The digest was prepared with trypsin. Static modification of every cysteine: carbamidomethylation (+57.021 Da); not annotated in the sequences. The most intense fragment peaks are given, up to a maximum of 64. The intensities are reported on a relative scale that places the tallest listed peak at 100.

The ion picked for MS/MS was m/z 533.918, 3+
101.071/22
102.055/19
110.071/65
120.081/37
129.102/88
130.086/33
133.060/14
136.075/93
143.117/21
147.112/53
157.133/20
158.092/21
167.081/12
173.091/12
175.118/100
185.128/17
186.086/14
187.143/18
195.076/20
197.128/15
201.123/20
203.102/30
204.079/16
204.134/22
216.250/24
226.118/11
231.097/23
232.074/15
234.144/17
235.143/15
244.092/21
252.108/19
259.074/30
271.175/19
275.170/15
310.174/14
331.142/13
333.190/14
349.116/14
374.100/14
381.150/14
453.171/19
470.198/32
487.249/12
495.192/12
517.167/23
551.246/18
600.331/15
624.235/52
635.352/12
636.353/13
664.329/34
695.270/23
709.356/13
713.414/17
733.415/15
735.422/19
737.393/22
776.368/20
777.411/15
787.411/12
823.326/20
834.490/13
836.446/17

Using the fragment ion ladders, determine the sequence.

The precursor m/z of 533.918 at charge 3+ translates to a neutral mass of 1598.732 Da.

Reading the y ions from the C-terminus, with water plus a proton (19.018) as the start:
y1 147.112: +128.094 = K
y2 204.134: +57.022 = G
y3 275.170: +71.036 = A
y5 551.246: +276.076 = perhaps E + M(+15.99) (order unknown)
y6 664.329: +113.083 = L/I
y7 777.411: +113.082 = L/I
Going from the last y ion to the whole peptide (MH+): 822.33 = a gap, not read here

b ladder from the N-terminus, baseline proton = 1.007:
b2 252.108: +251.101 = perhaps H + N (order unknown)
b3 381.150: +129.042 = E
b4 495.192: +114.042 = N
b5 624.235: +129.043 = E
b6 695.270: +71.035 = A
b7 823.326: +128.056 = Q

The steps fix [251.101]ENEAQLL[276.076]AGK, where a mass stands for residues that they leave open. Mass does not tell L from I, so L stands for either.

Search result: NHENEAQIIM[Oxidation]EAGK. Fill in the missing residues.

NH weighs 251.102, for the gap of 251.101.
M[Oxidation]E weighs 276.078, for the gap of 276.076.
The whole peptide comes to 1598.736 Da, against 1598.732 measured.

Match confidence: 99%
Peak annotations:
imm Q: 101.071
imm E: 102.055
imm H: 110.071
y(1)-H2O: 129.102
y(1)-NH3: 130.086
y(1): 147.112
y(2): 204.134
b(2): 252.108
y(3): 275.170
b(3): 381.150
y(5)-CH4SO: 487.249
b(4): 495.192
y(5): 551.246
y(6)-CH4SO: 600.331
b(5): 624.235
y(6): 664.329
b(6): 695.270
y(7)-CH4SO: 713.414
y(7): 777.411
b(7): 823.326